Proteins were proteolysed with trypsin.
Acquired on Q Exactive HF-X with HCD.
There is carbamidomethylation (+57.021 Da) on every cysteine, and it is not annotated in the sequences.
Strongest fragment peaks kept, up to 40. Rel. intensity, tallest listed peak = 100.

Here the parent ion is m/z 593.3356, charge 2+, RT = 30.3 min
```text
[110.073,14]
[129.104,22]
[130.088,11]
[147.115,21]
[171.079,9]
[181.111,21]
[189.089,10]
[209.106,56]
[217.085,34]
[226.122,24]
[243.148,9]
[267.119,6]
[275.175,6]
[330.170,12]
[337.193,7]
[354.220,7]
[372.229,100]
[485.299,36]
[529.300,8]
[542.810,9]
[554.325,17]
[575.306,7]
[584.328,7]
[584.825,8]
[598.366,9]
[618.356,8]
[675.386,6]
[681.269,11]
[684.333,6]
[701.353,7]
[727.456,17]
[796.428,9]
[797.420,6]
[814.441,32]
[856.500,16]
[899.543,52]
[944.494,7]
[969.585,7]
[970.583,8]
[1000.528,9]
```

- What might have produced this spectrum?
  * TDLENKIPQK 99%

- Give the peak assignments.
  - 372.229: y3
- 485.299: y8++
- 217.085: b2
- 814.441: b7
- 226.122: internal PQ
- 129.104: y1-H2O
- 147.115: y1
- 727.456: y6
- 856.500: y7
- 330.170: b3
- 130.088: y1-NH3
- 189.089: a2
- 243.148: internal NK
- 542.810: y9++
- 796.428: b7-H2O
- 584.825: parent-NH3++
- 970.583: y8 13C
- 969.585: y8
- 701.353: b6
- 354.220: y3-H2O
- 584.328: parent-H2O++
- 275.175: y2
- 797.420: b7-NH3
- 684.333: b6-NH3

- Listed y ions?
  y1, y2, y3, y6, y7, y8 and y9.

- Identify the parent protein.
  Universal stress protein (RAK27_16400, A0AAW9JTQ2, Carnobacterium maltaromaticum), residues 145 to 154.

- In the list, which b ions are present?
  b2, b3, b6 and b7.